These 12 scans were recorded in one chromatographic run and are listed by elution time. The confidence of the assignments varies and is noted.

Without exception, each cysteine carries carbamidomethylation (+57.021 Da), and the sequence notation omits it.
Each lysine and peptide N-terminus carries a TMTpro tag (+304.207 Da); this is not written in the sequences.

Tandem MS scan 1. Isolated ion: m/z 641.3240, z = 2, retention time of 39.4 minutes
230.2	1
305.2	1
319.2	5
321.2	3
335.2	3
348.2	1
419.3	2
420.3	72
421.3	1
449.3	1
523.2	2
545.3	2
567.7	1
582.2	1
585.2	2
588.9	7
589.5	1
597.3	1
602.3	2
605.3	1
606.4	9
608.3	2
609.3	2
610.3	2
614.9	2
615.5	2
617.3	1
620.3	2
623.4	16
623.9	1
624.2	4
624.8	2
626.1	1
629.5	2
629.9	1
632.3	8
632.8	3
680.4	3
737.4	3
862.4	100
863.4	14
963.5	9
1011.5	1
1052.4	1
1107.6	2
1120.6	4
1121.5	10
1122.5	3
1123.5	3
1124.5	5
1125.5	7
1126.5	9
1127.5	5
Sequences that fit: {"DPYGPEGSR": "99%"}
Peak labels: y3 = 319.2, b1 = 420.3, b1 M+1 = 421.3, y6 = 602.3, prec-H2O 2+ = 632.3, b3 = 680.4, b4 = 737.4, y8 = 862.4, y8 M+1 = 863.4, b6 = 963.5, b8 = 1107.6

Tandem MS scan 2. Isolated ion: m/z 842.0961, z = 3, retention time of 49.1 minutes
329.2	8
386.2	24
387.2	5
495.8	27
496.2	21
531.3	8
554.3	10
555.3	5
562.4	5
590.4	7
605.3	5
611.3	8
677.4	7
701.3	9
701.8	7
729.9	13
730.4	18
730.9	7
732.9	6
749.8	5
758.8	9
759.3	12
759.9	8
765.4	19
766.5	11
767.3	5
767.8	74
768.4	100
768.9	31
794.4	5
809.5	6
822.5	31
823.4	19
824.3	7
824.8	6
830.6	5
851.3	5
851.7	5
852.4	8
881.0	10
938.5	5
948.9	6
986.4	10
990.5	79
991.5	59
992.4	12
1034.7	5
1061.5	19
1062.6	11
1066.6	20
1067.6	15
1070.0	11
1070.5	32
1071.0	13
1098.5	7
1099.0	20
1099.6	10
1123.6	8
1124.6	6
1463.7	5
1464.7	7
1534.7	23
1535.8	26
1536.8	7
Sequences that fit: {"TLASSSSQGPDQAPAGPGGPAGPGR": "99%"}
Peak labels: y3 = 329.2, y4 = 386.2, y4 M+1 = 387.2, y12 2+ = 495.8, y13 2+ = 531.3, y6 = 554.3, y6 M+1 = 555.3, a3 = 562.4, b3 = 590.4, y7 = 611.3, b4 = 677.4, y16 2+ = 701.3, y17 2+ = 729.9, b13-H2O 2+ = 758.8, y9 = 765.4, y9 M+1 = 766.5, b13 2+ = 768.4, y10 = 822.5, y10 M+1 = 823.4, b15 2+ = 852.4, b7 = 938.5, b19 2+ = 986.4, y12 = 990.5, y12 M+1 = 991.5, b20 2+ = 1034.7, y13 = 1061.5, y13 M+1 = 1062.6, b8 = 1066.6, b8 M+1 = 1067.6, b21 2+ = 1070.5, b22 2+ = 1099.0, b9 = 1123.6, b9 M+1 = 1124.6, b12 = 1463.7, b13 = 1534.7, b13 M+1 = 1535.8

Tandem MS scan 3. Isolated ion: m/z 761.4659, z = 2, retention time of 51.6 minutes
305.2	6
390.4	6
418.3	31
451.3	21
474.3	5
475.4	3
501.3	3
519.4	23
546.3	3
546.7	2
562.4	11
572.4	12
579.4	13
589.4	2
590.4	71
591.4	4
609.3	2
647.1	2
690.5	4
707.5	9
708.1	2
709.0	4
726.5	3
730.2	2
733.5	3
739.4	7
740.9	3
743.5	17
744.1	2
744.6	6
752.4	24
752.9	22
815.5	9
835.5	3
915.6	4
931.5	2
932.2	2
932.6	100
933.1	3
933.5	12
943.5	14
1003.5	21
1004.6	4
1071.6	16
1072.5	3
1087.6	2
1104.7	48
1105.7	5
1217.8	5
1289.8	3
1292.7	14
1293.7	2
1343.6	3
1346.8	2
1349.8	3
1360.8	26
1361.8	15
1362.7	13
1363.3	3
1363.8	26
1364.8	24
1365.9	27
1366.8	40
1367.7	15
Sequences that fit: {"LTAPQQQK": "99%"}
Peak labels: a1 = 390.4, b1 = 418.3, y1 = 451.3, b2-H2O = 501.3, b2 = 519.4, a3 = 562.4, b3-H2O = 572.4, y2 = 579.4, b3 = 590.4, b3 M+1 = 591.4, y3-NH3 = 690.5, y3 = 707.5, prec-H2O 2+ = 752.4, b5 = 815.5, y4 = 835.5, y5 = 932.6, b6 = 943.5, y6 = 1003.5, y6 M+1 = 1004.6, b7 = 1071.6, b7 M+1 = 1072.5, y7-NH3 = 1087.6, y7 = 1104.7, y7 M+1 = 1105.7

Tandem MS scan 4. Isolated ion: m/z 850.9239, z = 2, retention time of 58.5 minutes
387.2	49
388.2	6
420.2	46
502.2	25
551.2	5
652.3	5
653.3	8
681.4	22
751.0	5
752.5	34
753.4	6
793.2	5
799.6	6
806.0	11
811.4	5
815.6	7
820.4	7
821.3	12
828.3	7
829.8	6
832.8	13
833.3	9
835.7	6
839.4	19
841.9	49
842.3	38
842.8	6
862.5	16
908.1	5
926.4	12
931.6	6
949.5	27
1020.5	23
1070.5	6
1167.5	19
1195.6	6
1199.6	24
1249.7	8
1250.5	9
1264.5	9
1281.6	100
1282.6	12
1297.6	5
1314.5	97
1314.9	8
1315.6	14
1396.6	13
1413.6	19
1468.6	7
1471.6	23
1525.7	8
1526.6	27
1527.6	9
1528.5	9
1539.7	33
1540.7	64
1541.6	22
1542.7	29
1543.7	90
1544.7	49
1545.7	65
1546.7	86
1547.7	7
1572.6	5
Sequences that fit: {"DNFASSGSEDVLR": "99%"}
Peak labels: y3 = 387.2, b1 = 420.2, y4 = 502.2, a3 = 653.3, b3 = 681.4, b4 = 752.5, b4 M+1 = 753.4, a5 = 811.4, b5-H2O = 821.3, b5 = 839.4, prec-H2O 2+ = 841.9, y8 = 862.5, b6 = 926.4, y9 = 949.5, y10 = 1020.5, b8 = 1070.5, y11 = 1167.5, b9 = 1199.6, y12-NH3 = 1264.5, y12 = 1281.6, y12 M+1 = 1282.6, b10-NH3 = 1297.6, b10 = 1314.5, b11-NH3 = 1396.6, b11 = 1413.6, b12 = 1526.6, b12 M+1 = 1527.6

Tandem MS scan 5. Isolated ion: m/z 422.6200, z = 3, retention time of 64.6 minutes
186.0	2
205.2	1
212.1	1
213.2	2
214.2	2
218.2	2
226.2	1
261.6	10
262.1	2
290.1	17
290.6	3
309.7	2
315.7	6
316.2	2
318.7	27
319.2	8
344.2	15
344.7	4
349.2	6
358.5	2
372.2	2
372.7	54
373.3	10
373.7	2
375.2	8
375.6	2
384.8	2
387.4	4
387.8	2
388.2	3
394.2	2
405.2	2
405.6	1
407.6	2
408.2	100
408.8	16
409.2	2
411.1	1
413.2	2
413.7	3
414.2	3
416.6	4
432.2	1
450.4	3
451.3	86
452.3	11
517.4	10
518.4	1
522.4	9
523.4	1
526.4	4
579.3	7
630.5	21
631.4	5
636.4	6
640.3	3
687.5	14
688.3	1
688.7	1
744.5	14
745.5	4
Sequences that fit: {"VAVIGAK": "70%", "VAVLGAK": "15%"}
The I/L forms fit the peaks equally well.
Peak labels, assuming the first: y2 2+ = 261.6, y3 2+ = 290.1, b4 2+ = 344.2, b5 2+ = 372.7, b6 2+ = 408.2, y1 = 451.3, y1 M+1 = 452.3, y2 = 522.4, y2 M+1 = 523.4, y3 = 579.3, b4 = 687.5, b4 M+1 = 688.3, b5 = 744.5, b5 M+1 = 745.5

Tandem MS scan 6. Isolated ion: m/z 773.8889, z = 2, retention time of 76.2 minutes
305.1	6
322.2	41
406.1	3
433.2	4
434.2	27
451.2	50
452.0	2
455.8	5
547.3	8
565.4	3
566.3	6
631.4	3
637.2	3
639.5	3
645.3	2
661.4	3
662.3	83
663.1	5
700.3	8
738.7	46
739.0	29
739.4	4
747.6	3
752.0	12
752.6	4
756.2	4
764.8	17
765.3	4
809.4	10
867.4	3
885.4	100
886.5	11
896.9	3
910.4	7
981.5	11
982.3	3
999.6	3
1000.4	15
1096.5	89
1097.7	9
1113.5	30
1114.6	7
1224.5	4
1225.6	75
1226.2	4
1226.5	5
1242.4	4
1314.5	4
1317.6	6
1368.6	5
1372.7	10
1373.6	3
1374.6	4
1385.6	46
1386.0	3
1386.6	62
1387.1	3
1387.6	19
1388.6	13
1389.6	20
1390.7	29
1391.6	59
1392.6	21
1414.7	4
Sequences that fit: {"ELDFTADEFR": "99%"}
Peak labels: y2-NH3 = 305.1, y2 = 322.2, y3-H2O = 433.2, b1 = 434.2, y3 = 451.2, y3 M+1 = 452.0, b2 = 547.3, y4 = 566.3, y5 = 637.2, b3-NH3 = 645.3, b3 = 662.3, b3 M+1 = 663.1, prec-H2O 2+ = 764.8, b4 = 809.4, y7-H2O = 867.4, y7 = 885.4, y7 M+1 = 886.5, b5 = 910.4, b6 = 981.5, y8 = 1000.4, b7 = 1096.5, b7 M+1 = 1097.7, y9 = 1113.5, y9 M+1 = 1114.6, b8 = 1225.6, b9 = 1372.7, b9 M+1 = 1373.6

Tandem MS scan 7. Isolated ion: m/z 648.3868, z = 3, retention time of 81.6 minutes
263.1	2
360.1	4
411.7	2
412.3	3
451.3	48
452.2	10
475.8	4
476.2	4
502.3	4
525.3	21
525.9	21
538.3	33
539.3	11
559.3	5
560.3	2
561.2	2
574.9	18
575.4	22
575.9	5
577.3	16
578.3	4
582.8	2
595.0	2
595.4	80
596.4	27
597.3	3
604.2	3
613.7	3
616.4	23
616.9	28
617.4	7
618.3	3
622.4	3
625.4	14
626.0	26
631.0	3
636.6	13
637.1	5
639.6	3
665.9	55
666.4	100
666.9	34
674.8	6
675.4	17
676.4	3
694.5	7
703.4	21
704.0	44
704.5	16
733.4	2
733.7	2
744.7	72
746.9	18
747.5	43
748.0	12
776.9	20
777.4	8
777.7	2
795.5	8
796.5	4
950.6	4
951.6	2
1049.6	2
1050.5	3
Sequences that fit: {"DVVGFQVVTVGSK": "99%"}
Peak labels: y1 = 451.3, y1 M+1 = 452.2, b6 2+ = 475.8, b7 2+ = 525.3, y2 = 538.3, y2 M+1 = 539.3, b8 2+ = 574.9, y3-H2O = 577.3, y3-H2O M+1 = 578.3, y3 = 595.4, y3 M+1 = 596.4, b9-H2O 2+ = 616.4, b9 2+ = 625.4, b10-H2O 2+ = 665.9, b4 = 675.4, y4 = 694.5, b11 2+ = 703.4, b12 2+ = 746.9, y5 = 795.5, y5 M+1 = 796.5, b6 = 950.6, b6 M+1 = 951.6, b7 = 1049.6

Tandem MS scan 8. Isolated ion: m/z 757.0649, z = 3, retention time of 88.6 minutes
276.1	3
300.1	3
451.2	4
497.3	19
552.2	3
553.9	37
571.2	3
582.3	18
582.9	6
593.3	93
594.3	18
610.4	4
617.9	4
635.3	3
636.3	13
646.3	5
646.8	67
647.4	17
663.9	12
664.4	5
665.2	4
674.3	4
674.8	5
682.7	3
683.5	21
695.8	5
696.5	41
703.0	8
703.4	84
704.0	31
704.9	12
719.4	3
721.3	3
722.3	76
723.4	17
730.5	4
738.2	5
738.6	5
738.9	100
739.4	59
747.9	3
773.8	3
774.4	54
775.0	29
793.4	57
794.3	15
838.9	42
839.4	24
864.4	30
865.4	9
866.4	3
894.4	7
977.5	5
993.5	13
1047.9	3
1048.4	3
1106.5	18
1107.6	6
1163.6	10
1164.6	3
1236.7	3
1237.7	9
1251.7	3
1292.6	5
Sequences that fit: {"TQMTQVLGELAAEPTGYR": "99%"}
Peak labels: b6 2+ = 497.3, y10 2+ = 553.9, y11 2+ = 582.3, y5 = 593.3, y5 M+1 = 594.3, b9 2+ = 646.8, b10 2+ = 703.4, y6 = 722.3, y6 M+1 = 723.4, b11 2+ = 738.9, b12 2+ = 774.4, y7 = 793.4, y7 M+1 = 794.3, b13 2+ = 838.9, y8 = 864.4, y8 M+1 = 865.4, b5 = 894.4, y9 = 977.5, b6 = 993.5, y10 or b7 = 1106.5, b8 or y11 = 1163.6, b9 = 1292.6

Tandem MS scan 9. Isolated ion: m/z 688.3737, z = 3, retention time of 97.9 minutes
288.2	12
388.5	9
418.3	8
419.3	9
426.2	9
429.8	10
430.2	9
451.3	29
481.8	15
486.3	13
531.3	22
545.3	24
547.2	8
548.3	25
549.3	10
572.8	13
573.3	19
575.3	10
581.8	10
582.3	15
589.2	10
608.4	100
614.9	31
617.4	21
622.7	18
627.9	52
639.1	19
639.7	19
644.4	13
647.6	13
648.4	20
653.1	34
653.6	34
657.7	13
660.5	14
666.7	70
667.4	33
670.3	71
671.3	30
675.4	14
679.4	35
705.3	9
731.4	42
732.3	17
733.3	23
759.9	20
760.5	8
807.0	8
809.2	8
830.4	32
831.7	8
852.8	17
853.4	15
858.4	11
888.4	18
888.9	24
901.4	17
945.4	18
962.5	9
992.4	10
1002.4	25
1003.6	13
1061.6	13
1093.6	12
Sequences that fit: {"GVVDTDAVTAVWDAALR": "90%"}
Peak labels: y2 = 288.2, y4 = 430.2, y8 2+ = 451.3, b8 2+ = 531.3, y5 = 545.3, b9 2+ = 581.8, b10-H2O 2+ = 608.4, b10 2+ = 617.4, y12 2+ = 644.4, b11 2+ = 666.7, b4 = 675.4, y6 = 731.4, y6 M+1 = 732.3, b12 2+ = 759.9, y7 = 830.4, b14 2+ = 852.8, b15 2+ = 888.4, y8 = 901.4, b7 = 962.5, y9 = 1002.4, y9 M+1 = 1003.6, b8 = 1061.6

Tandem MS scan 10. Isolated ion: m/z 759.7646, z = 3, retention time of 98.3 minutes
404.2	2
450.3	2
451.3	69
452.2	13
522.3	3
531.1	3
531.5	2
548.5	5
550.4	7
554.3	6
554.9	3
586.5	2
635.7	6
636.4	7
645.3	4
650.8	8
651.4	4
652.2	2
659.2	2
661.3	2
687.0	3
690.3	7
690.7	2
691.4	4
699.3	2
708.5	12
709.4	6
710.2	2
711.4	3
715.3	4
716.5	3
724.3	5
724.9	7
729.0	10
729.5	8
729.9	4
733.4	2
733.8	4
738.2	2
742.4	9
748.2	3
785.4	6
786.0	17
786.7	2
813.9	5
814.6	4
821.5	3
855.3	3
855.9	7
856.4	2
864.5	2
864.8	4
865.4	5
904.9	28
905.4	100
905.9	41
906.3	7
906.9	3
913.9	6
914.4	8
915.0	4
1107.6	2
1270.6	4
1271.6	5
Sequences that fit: {"VYPGTDVAYWIGTVK": "99%"}
Peak labels: b1 = 404.2, y1 = 451.3, y1 M+1 = 452.2, y2 = 550.4, y3 = 651.4, y4 = 708.5, y4 M+1 = 709.4, y5 = 821.5, b14-H2O 2+ = 905.4, b14 2+ = 914.4, b8 = 1107.6, b9 = 1270.6

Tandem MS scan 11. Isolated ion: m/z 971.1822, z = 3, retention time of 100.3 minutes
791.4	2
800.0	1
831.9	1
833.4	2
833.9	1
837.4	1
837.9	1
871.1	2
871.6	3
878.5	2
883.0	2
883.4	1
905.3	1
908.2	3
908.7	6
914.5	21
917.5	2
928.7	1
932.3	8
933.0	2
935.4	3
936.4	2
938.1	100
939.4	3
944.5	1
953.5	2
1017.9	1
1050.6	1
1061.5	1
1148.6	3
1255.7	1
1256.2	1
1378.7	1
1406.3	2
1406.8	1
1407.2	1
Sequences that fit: {"LVSEVGDLQAYDAVVLGSPLYENR": "60%"}
Peak labels: b13 2+ = 833.4, b6-H2O = 871.6, b14 2+ = 883.0, b15 2+ = 932.3, y8 = 935.4, y8 M+1 = 936.4

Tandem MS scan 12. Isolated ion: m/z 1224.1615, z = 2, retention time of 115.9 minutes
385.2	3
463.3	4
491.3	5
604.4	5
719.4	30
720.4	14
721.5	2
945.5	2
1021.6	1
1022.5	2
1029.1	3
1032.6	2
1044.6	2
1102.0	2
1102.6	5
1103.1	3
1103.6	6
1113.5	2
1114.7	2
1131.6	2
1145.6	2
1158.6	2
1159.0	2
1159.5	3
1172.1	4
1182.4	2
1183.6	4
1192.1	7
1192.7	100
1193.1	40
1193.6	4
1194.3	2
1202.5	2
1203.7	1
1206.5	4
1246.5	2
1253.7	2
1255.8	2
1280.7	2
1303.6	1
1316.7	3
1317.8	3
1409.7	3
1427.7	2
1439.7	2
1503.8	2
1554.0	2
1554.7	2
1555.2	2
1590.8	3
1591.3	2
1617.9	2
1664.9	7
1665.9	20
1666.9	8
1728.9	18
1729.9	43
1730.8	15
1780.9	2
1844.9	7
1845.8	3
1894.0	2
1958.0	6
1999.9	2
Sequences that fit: {"WIDPESVATTIVM[Oxidation]ALDLPR": "90%"}
Peak labels: y3 = 385.2, a1 = 463.3, b1 = 491.3, b2 = 604.4, b3 = 719.4, b3 M+1 = 720.4, b5 = 945.5, b6 = 1032.6, a7 = 1103.6, b7 = 1131.6, b9 = 1303.6, y12 = 1316.7, y12 M+1 = 1317.8, y16 = 1728.9

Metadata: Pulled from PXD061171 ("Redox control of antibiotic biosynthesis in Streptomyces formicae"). Species sampled: Streptomyces formicae. The sample: material: whole-cell biomass; medium: SFM agar; time: 5 days growth. The sample was digested using trypsin. Peptides were fragmented with CID and the spectra were recorded on Orbitrap Eclipse. Low-resolution MS/MS; allow 0.5 m/z on fragment masses.